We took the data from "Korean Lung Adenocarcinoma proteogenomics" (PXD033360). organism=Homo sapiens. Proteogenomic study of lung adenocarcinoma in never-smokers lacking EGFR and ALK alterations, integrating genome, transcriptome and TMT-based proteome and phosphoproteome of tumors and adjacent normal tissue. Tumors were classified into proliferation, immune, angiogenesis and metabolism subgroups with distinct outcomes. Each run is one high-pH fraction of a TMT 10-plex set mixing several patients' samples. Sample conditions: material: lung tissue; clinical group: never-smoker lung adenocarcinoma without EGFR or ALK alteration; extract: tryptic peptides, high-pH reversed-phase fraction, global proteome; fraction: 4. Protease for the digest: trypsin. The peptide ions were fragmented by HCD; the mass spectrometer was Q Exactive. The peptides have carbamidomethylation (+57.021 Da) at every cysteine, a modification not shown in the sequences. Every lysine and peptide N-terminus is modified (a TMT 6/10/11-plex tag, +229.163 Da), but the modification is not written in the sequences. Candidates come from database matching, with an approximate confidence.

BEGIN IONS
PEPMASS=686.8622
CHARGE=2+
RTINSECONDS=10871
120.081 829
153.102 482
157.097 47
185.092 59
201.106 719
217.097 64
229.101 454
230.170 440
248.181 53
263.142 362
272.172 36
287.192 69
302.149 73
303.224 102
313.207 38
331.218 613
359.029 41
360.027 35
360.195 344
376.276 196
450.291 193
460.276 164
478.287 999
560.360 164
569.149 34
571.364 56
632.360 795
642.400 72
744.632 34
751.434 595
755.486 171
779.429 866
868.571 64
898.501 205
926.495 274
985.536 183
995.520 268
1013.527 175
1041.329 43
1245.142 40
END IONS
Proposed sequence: TFPGFFSPML (confidence 0.99)
Modified residues: only the fixed ones
Molecular formula: C65[13C]4H98N11[15N]O15S
Calculated monoisotopic mass: 1371.7100 Da
Error: -0.1 ppm
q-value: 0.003
Organism: Homo sapiens
Neutral mass: 1371.710 Da
Peak labels: F immonium at 120.081; int(SP-CO) at 157.097; int(SP) at 185.092; int(PM-CO) at 201.106; int(PM) at 229.101; whole tag at 230.170; y2 at 263.142; int(FPG) at 302.149; a1 at 303.224; b1 at 331.218; y3 at 360.195; a2 at 450.291; b2-H2O at 460.276; b2 at 478.287; b4 at 632.360; a5 at 751.434; b5 at 779.429; a6 at 898.501; b6 at 926.495; a7 at 985.536; b7-H2O at 995.520; b7 at 1013.527